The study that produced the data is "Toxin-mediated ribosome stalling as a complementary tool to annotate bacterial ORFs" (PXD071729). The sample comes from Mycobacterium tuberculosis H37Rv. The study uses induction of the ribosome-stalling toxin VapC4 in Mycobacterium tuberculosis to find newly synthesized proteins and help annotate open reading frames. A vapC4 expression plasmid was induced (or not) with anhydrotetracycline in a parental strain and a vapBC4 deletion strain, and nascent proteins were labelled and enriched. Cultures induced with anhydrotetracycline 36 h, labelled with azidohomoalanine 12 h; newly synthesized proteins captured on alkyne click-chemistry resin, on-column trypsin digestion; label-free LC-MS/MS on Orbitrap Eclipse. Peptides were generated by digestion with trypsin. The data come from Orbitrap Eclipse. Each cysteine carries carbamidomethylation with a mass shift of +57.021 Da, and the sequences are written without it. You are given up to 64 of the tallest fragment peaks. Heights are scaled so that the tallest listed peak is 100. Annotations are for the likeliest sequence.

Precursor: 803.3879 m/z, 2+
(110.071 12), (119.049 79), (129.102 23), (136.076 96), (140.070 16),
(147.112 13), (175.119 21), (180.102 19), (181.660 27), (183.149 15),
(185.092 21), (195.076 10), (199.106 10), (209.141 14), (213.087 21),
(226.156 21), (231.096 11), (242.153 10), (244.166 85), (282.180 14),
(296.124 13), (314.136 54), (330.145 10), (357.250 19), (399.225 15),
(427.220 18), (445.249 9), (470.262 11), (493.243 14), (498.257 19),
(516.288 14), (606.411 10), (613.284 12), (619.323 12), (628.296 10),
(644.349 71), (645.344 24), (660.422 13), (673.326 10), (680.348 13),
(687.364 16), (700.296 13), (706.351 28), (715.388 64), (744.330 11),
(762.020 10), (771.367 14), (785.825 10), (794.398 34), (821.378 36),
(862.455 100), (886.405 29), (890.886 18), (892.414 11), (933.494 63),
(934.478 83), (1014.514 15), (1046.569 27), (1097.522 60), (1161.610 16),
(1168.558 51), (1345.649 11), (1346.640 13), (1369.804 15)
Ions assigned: y_1 at 175.119; y_4 at 445.249; y_5 at 516.288; y_7 at 644.349; y_8 at 715.388; y_9 at 862.455; y_10 at 933.494; y_11 at 1046.569; y_12 at 1161.610; y_14^2+ at 680.348; b_7 at 744.330; parent-H2O^2+ at 794.398; DPT-H2O internal at 296.124; DPT internal at 314.136; PTDL internal at 427.220; PTDLA internal at 498.257
Possible identities:
#1 MDPTDLAFAGAAAQAR 0.99
Bond coverage: 10 of 15
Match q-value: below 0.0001
From protein: Putative amidase AmiB2 (amiB2, P9WQ97)
Position in protein: 1-16
Precursor neutral mass: 1604.761 Da
Residues the ladder does not order: M1-D2, P3-T4, G10-A11, A13-A15